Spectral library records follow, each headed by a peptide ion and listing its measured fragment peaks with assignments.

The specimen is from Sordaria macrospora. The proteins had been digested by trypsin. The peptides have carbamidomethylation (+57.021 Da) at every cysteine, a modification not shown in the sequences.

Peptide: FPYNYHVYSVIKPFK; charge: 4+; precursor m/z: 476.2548
136.068	0.491
147.113	0.206 "y1"
196.120	0.054 "y3^2"
209.140	0.058 "internal-HV-CO"
217.133	0.364 "a2"
233.092	0.066
233.128	0.329 "internal-PY-CO"
235.143	0.089 "internal-VY-CO"
237.134	0.087 "internal-HV"
242.186	0.105 "internal-IK"
245.128	0.276 "b2"
261.122	0.131 "internal-PY"
263.140	0.139 "internal-VY"
278.112	0.072 "internal-YN"
294.181	0.219 "y2"
301.129	0.066 "internal-YH"
332.160	0.153 "internal-VYS-H2O"
350.170	0.090 "internal-VYS"
373.224	0.162 "y3-H2O"
375.166	0.192 "internal-PYN"
391.234	0.991 "y3"
400.196	0.057 "internal-YHV"
415.172	0.087 "internal-NYH"
439.738	0.132
463.253	0.053 "internal-YSVI"
469.718	0.043
501.319	0.069 "y4-H2O"
504.222	0.050 "b4-H2O"
510.234	0.091
514.238	0.058 "internal-NYHV"
519.328	0.324 "y4"
538.229	0.160 "internal-PYNY"
541.328	0.042
550.237	0.041
553.290	0.043 "y13^3"
553.630	0.095
577.755	0.099 "b9-NH3^2"
578.232	0.078 "internal-YNYH"
585.982	0.165
632.409	0.248 "y5"
647.292	0.453
675.289	1.000 "internal-PYNYH"
677.306	0.151
731.475	0.102 "y6"
747.904	0.076 "y12^2"
748.415	0.122
774.362	0.366
775.355	0.058
818.512	0.530 "y7"
822.359	0.072 "b6"
829.943	0.111
921.417	0.042 "b7"
981.572	0.561 "y8"
1006.430	0.186
1008.442	0.069
1024.447	0.112
1080.638	0.195 "y9"
1105.492	0.060
1106.514	0.041
1123.515	0.040
1140.556	0.047
1217.706	0.134 "y10"
1657.876	0.190 "y13"
1754.926	0.762 "y14"
Conf.: 99%

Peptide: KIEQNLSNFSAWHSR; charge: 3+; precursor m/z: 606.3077
126.466	0.024
129.102	0.334
159.091	0.177 "Imm-W"
175.118	0.101 "y1"
197.165	0.053
200.109	0.049 "y3^2"
200.139	0.021 "internal-NL-CO"
202.082	0.026 "internal-SN"
217.096	0.025
228.133	0.021 "internal-NL"
234.123	0.048
240.095	0.030 "internal-EQ-H2O"
242.186	0.029 "b2"
258.108	0.021 "internal-EQ"
262.150	0.211 "y2"
293.147	0.054 "y4^2"
324.146	0.020 "internal-WH"
328.666	0.068 "y5^2"
349.148	0.021 "internal-SNF"
354.139	0.066
371.229	0.052 "b3"
372.185	0.024 "y6^2"
382.182	0.025 "y3-NH3"
399.209	0.392 "y3"
445.716	0.064 "y7^2"
482.260	0.022 "b4-NH3"
485.233	0.026 "internal-IEQN"
499.284	0.065 "b4"
537.771	0.024
546.251	0.024 "y9^2"
554.256	0.019
585.291	0.599 "y4"
596.305	0.215 "b5-NH3"
600.627	0.028 "precursor-NH3^3"
613.328	0.238 "b5"
656.324	0.692 "y5"
668.070	0.019
709.385	0.054 "b6-NH3"
725.345	0.030 "y6-H2O"
726.405	0.151 "b6"
743.357	1.000 "y6"
744.370	0.099
779.372	0.020
795.433	0.098 "b7-H2O"
796.422	0.032 "b7-NH3"
813.444	0.134 "b7"
872.410	0.027 "y7-H2O"
890.424	0.356 "y7"
892.450	0.030
899.491	0.024 "a8"
900.394	0.023
909.475	0.038 "b8-H2O"
910.462	0.109 "b8-NH3"
927.487	0.352 "b8"
928.478	0.041
986.454	0.021 "y8-H2O"
987.445	0.040 "y8-NH3"
1004.469	0.319 "y8"
1073.487	0.035 "y9-H2O"
1074.495	0.093
1091.502	0.375 "y9"
1204.580	0.036 "y10"
1232.612	0.036 "b11"
1318.617	0.031 "y11"
Conf.: 99%

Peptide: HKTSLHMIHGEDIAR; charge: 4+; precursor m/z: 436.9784
126.428	0.042
129.102	0.378
138.066	0.036
141.065	0.082
158.092	0.074 "y1-NH3"
159.077	0.117 "internal-GE-CO"
175.119	0.346 "y1"
187.071	0.071 "internal-GE"
193.109	0.056
197.039	0.077
201.123	0.087 "internal-SL"
217.136	0.088
229.128	0.048 "y2-NH3"
246.131	0.040
246.155	0.330 "y2"
248.152	0.088 "b2-H2O"
251.150	0.093 "internal-LH"
261.163	0.042
266.161	0.137 "b2"
269.106	0.124 "internal-HM"
301.836	0.044
302.097	0.072 "internal-GED"
324.132	0.036 "internal-HGE"
326.866	0.072
330.185	0.035
353.531	0.068
359.240	0.461 "y3"
364.180	0.122
380.680	0.106
381.536	0.038 "b10^3"
382.190	0.178 "internal-LHM"
439.157	0.039 "internal-HGED"
439.225	0.035
441.266	0.045
474.267	0.751 "y4"
489.794	0.238
539.329	0.241 "a5"
552.252	0.040
567.320	0.045 "b5"
576.827	0.120
581.284	0.034
603.309	0.233 "y5"
620.342	0.070
631.366	0.054
642.320	0.041 "y6-H2O"
660.330	0.927 "y6"
676.386	0.250 "a6"
698.356	0.035
704.383	0.448 "b6"
740.871	0.046
759.343	0.044
759.425	0.138
760.353	0.305
797.386	1.000 "y7"
835.422	0.373 "b7"
910.471	0.260 "y8"
927.449	0.039
948.501	0.248 "b8"
1041.510	0.257 "y9"
1057.573	0.267 "a9"
1085.560	0.248 "b9"
1178.576	0.610 "y10"
1243.627	0.110
1386.647	0.220 "b12"
Conf.: 99%

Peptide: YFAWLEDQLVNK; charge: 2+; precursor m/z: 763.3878
120.081	0.346 "Imm-F"
129.102	0.114 "y1-H2O"
130.086	0.020 "y1-NH3"
136.076	0.538 "Imm-Y"
147.112	0.085 "y1"
159.091	0.214 "Imm-W"
173.129	0.049
181.050	0.025
187.086	0.044
226.118	0.053
230.128	0.092 "internal-AW-CO"
243.134	0.024 "internal-LE"
244.093	0.027 "internal-DQ"
255.150	0.021
258.124	0.137 "internal-AW"
261.156	0.264 "y2"
272.173	0.078
283.143	1.000 "a2"
311.138	0.629 "b2"
355.124	0.042 "internal-EDQ-H2O"
357.176	0.070 "internal-DQL"
360.222	0.156 "y3"
371.208	0.022 "internal-AWL"
373.134	0.059 "internal-EDQ"
376.184	0.063
382.175	0.317 "b3"
405.190	0.052 "internal-FAW"
468.207	0.026
473.310	0.110 "y4"
486.216	0.096 "internal-LEDQ"
487.251	0.055
489.269	0.025
518.275	0.027 "internal-FAWL"
523.234	0.027
540.261	0.069 "a4"
568.255	0.032 "b4"
583.356	0.030
584.340	0.056 "y5-NH3"
585.286	0.026
599.301	0.047
601.363	0.107 "y5"
617.320	0.039
681.335	0.037 "b5"
698.371	0.029 "y6-H2O"
704.356	0.104
716.393	0.165 "y6"
785.377	0.026
817.434	0.028
819.456	0.020
827.418	0.045 "y7-H2O"
837.492	0.024
845.434	0.364 "y7"
856.435	0.056
884.446	0.022
918.474	0.025
919.490	0.052
955.503	0.033
956.540	0.026
958.519	0.521 "y8"
1067.640	0.026
1126.584	0.029 "y9-H2O"
1144.592	0.332 "y9"
1215.631	0.424 "y10"
1362.695	0.030 "y11"
Conf.: 99%

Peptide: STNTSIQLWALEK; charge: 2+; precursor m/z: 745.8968
110.070	0.067
116.071	0.207
120.081	0.066
129.102	0.167 "y1-H2O"
130.086	0.109 "y1-NH3"
136.076	0.047
143.082	0.227
147.113	0.242 "y1"
159.092	0.077 "Imm-W"
161.092	0.244 "a2"
171.076	0.323 "b2-H2O"
171.112	0.054
173.128	0.051
185.164	0.074
188.103	0.182 "internal-TN-CO"
189.087	0.351 "b2"
198.087	0.116 "internal-TN-H2O"
213.086	0.055
216.098	0.447 "internal-TN"
240.133	0.061
242.149	0.128 "internal-IQ"
258.146	0.186 "y2-H2O"
267.110	0.077
276.155	0.282 "y2"
285.119	0.266 "b3-H2O"
301.792	0.051
303.128	0.133 "b3"
317.146	0.049 "internal-TNT"
329.182	0.043 "internal-SIQ"
371.206	0.116 "internal-LWA"
386.166	0.158 "b4-H2O"
389.240	0.349 "y3"
398.203	0.082
404.177	0.180 "b4"
438.161	0.134
442.266	0.078 "y4-H2O"
455.186	0.203
460.276	0.631 "y4"
473.197	0.172 "b5-H2O"
482.237	0.117
491.209	0.042 "b5"
499.265	0.110 "internal-QLWA"
500.251	0.051 "internal-WALE"
550.264	0.042
568.272	0.132
586.287	0.074 "b6-H2O"
612.349	0.128
628.343	0.065 "y5-H2O"
646.355	0.794 "y5"
699.385	0.097
728.367	0.044
741.394	0.045
759.439	0.584 "y6"
869.477	0.115
870.471	0.346 "y7-NH3"
887.501	1.000 "y7"
1000.584	0.889 "y8"
1008.526	0.050
1076.497	0.111
1087.618	0.990 "y9"
1188.663	0.421 "y10"
1189.579	0.042
1285.661	0.096
1302.704	0.283 "y11"
Conf.: 99%

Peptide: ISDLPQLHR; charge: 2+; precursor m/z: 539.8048
84.045	0.016 "Imm-Q-NH3"
84.081	0.023
86.097	0.724 "Imm-L/I"
102.055	0.019
110.072	0.015 "Imm-H"
120.081	0.011
130.087	0.013
136.076	0.021
147.113	0.023
155.118	0.010
173.128	0.137 "a2"
175.119	0.100 "y1"
183.112	0.018 "b2-H2O"
199.181	0.012
201.123	0.146 "b2"
203.067	0.016 "internal-SD"
226.119	0.033 "internal-PQ"
229.119	0.010 "internal-DL"
257.197	0.034
260.196	0.024
288.156	0.012 "a3"
298.139	0.178 "b3-H2O"
312.178	0.059 "y2"
316.150	0.375 "b3"
325.690	0.151 "y5^2"
339.203	0.014 "internal-LPQ"
382.232	0.061 "y6^2"
401.239	0.056 "a4"
425.262	0.055 "y3"
429.235	0.018 "b4"
432.245	0.013
439.744	0.016 "y7^2"
441.259	0.015
476.262	0.013 "internal-PQLH"
483.262	0.048 "y8^2"
536.291	0.012 "y4-NH3"
547.270	0.018
553.321	0.059 "y4"
556.283	0.021
613.307	0.021
632.365	0.012
633.346	0.037 "y5-NH3"
650.376	1.000 "y5"
676.313	0.032
742.352	0.028
763.456	0.147 "y6"
811.367	0.021
829.383	0.018
878.484	0.178 "y7"
947.504	0.016 "y8-H2O"
948.484	0.012 "y8-NH3"
965.512	0.203 "y8"
Conf.: 99%